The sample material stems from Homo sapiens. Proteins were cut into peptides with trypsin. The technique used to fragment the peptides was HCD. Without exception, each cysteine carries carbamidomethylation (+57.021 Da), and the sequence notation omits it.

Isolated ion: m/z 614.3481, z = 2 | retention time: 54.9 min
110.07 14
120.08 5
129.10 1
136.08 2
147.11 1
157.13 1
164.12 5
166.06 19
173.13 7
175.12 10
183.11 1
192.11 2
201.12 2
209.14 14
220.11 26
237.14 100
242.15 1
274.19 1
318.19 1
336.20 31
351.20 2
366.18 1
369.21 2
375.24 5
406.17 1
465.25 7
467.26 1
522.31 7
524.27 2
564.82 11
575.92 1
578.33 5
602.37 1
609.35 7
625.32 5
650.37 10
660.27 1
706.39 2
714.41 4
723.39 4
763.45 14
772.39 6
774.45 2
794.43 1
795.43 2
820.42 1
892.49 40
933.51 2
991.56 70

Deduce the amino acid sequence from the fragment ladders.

For the precursor at m/z 614.3481 in charge state 2+, the neutral mass is 1226.682 Da.

The y ions, taken from the C-terminus, build up from water plus a proton (19.018):
y1 175.12: +156.10 = R
y2 274.19: +99.07 = V
y3 375.24: +101.05 = T
y4 522.31: +147.07 = F
y5 650.37: +128.06 = Q
y6 763.45: +113.08 = L/I
y7 892.49: +129.04 = E
y8 991.56: +99.07 = V
MH+ exceeds the last y ion by 236.13, corresponding to a mass that would fit H + V

b series from the N-terminal end, starting value H+ (1.007):
b2 237.14: +236.13 = a mass that would fit H + V
b3 336.20: +99.06 = V
b4 465.25: +129.05 = E
b5 578.33: +113.08 = L/I
b6 706.39: +128.06 = Q

Together the steps give <gap 236.13>VELQFTVR, with each open stretch written as its mass. Each L may be isoleucine.

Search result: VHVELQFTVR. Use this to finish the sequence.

236.13 Da is VH, whose residues add up to 236.127.
Peptide mass: 1226.677 Da (calculated).

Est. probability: 0.99
Peak labels: 175.12: y1+ +R | 274.19: y2+ +V | 375.24: y3+ +T | 522.31: y4+ +F | 650.37: y5+ +Q | 763.45: y6+ +L | 892.49: y7+ +E | 991.56: y8+ +V | 564.82: y9++ +H | 237.14: b2+ +VH | 336.20: b3+ +V | 465.25: b4+ +E | 578.33: b5+ +L | 706.39: b6+ +Q | 318.19: b3-H2O+ | 209.14: a2+ | 173.13: int(TV-CO) | 183.11: int(TV-H2O) | 201.12: int(TV) | 242.15: int(LQ) | 366.18: int(HVE) | 110.07: imm H | 120.08: imm F